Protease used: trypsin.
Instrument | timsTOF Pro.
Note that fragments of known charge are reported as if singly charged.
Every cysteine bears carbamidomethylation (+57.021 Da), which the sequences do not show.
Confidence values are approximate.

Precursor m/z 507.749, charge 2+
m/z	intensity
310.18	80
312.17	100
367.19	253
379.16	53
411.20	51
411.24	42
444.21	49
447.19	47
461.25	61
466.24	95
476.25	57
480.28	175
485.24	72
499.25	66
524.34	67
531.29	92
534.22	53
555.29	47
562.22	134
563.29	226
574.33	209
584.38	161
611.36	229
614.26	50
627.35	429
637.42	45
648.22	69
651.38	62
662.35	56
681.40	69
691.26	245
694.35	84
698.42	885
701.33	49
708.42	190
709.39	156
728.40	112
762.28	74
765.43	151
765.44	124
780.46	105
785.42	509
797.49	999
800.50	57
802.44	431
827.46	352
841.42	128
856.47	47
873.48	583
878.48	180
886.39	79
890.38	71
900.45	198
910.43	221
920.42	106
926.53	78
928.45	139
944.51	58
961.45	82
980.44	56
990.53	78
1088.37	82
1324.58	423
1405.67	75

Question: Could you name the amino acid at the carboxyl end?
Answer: Lysine (K).

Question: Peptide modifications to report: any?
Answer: No modifications to list.

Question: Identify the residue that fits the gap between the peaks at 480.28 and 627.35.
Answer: Gap of 147.07 observed, consistent with residue mass 147.07 for phenylalanine (F).

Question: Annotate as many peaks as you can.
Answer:
* 310.18 = y_2 +YK
* 367.19 = y_3 +G
* 480.28 = y_4 +I
* 627.35 = y_5 +F
* 728.40 = y_6 +T
* 785.42 = y_7 +G
* 900.45 = y_8 +D

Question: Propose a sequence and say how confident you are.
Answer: NDGTFIGYK - 0.99

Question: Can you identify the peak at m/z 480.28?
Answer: m/z 480.28 is identified as y_4, representing the last 4 residues (IGYK), charge 1+.

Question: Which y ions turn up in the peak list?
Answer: y2, y3, y4, y5, y6, y7 and y8.

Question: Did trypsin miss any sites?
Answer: The peptide contains none.

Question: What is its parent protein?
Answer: RAC-alpha serine/threonine-protein kinase (AKT1, P31749), residues 31 to 39.